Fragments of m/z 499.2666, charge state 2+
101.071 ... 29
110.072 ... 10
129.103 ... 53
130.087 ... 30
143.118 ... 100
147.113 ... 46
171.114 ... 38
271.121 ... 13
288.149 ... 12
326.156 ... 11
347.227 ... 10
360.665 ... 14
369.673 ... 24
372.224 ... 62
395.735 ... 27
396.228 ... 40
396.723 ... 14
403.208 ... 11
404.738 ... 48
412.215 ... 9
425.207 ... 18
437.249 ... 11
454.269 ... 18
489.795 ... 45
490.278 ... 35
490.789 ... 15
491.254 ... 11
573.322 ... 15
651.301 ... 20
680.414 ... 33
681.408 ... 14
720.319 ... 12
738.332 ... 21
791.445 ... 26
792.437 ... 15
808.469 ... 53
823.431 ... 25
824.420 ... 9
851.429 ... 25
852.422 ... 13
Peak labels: 129.103 = y1-H2O; 147.113 = y1; 130.087 = y1-NH3; 851.429 = b7; 369.673 = b6^2+; 738.332 = b6; 651.301 = b5; 425.207 = b3; 573.322 = y5; 360.665 = b6-H2O^2+; 271.121 = b2-NH3; 720.319 = b6-H2O; 288.149 = b2; 326.156 = b5^2+; 347.227 = y3; 110.072 = immonium H
Sequence: MRHPESLK
Certainty: 98%
PTMs: none; Chemical formula: C42H72N14O12S; Theoretical neutral mass: 996.5175 Da; Explained intensity: 32%; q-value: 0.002; Peptide ends: one end was not made by the enzyme; Order not fixed by the main ion series: M1-R2, P4-E5

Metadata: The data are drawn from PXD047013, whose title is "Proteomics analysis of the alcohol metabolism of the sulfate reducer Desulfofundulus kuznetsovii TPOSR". In terms of species, the sample is from Desulfofundulus sp. TPOSR. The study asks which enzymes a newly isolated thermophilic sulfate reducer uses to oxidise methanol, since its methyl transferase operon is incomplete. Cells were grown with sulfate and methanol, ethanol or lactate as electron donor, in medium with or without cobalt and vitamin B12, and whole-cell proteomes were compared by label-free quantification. Experimental condition: strain: TPOSR (DSM 110707); genome: GCF_011393055.1; material: cells; treatment: lactate (20 mM) as electron donor; time: mid-exponential phase. Proteins were subjected to digestion with trypsin. Instrument: Orbitrap Exploris 480, HCD.